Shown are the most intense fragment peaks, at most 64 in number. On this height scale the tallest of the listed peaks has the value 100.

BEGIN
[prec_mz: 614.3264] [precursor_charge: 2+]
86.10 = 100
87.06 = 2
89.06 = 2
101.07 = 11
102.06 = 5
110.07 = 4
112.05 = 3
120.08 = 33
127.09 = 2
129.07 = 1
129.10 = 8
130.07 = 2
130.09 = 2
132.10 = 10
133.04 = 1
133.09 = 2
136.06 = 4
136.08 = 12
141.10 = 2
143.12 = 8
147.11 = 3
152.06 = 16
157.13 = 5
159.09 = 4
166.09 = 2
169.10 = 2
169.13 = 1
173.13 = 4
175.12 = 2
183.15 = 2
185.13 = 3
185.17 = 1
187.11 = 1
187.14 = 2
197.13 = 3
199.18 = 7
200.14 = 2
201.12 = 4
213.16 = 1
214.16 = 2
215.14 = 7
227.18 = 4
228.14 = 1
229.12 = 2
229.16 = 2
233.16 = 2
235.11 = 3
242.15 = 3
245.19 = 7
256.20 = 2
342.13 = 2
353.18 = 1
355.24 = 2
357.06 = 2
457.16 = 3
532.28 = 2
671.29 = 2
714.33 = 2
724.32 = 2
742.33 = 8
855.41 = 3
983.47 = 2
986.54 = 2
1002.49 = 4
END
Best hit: APDEDTLIQLL
Match probability: 0.75
Annotation:
ion	m/z
Imm-L/I	86.10
Imm-Q	101.07
Imm-E	102.06
y1	132.10
a2	141.10
b2	169.10
y2-H2O	227.18
y2	245.19
int. PDE	342.13
y3-H2O	355.24
int. PDED	457.16
int. PDEDTL	671.29
a7	714.33
b7-H2O	724.32
b7	742.33
b8	855.41
b9	983.47

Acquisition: The biological material was derived from Mus musculus. The sample: strain: NOD; material: pancreatic islets. Cleavage enzyme: trypsin. Mass spectrometer used: timsTOF. Multiply charged fragments may be listed at their singly charged m/z, since the data were charge-deconvoluted.